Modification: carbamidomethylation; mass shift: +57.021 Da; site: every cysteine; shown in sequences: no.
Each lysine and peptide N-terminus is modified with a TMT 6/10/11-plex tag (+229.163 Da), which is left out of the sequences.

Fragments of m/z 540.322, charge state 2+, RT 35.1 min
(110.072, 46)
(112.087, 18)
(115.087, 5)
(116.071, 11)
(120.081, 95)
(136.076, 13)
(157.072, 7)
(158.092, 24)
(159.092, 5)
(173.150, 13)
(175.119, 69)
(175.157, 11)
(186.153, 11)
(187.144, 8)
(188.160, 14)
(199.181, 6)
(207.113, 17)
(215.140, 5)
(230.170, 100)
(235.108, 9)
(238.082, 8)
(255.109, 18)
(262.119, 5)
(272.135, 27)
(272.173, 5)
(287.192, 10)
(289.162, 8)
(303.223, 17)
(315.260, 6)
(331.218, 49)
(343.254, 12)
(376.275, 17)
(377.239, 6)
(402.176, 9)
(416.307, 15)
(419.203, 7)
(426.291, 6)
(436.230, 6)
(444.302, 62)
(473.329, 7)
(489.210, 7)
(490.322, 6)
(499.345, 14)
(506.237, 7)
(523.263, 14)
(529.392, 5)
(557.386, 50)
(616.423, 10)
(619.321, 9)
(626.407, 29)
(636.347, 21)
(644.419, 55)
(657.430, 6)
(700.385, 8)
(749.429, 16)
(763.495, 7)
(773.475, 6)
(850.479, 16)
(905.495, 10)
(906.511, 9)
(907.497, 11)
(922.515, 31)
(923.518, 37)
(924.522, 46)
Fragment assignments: y1 175.119; y2 289.162; y3 436.230; y4 523.263; y5 636.347; y6 749.429; b1 331.218; b2 444.302; b3 557.386; b4 644.419; y1-NH3 158.092; y2-NH3 272.135; y3-NH3 419.203; y4-NH3 506.237; y5-NH3 619.321; b2-H2O 426.291; b4-H2O 626.407; b5-H2O 773.475; a1 303.223; a2 416.307; a3 529.392; a4 616.423; int(SF-CO) 207.113; int(SF) 235.108; int(FN) 262.119; R-NH3 immonium 112.087; F immonium 120.081; cleaved tag 230.170
Ranking: {"TILSFNR": "99%"}
Explained intensity: 62%
Precursor neutral mass: 1078.629 Da
Order not shown by the fragments: none

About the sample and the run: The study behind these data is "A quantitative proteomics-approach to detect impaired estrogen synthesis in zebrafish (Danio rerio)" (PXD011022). The sample material stems from Danio rerio. Sample conditions: material: testis; time: 21 days exposure. Peptides were produced with trypsin as the protease. Instrument for these spectra: Q Exactive.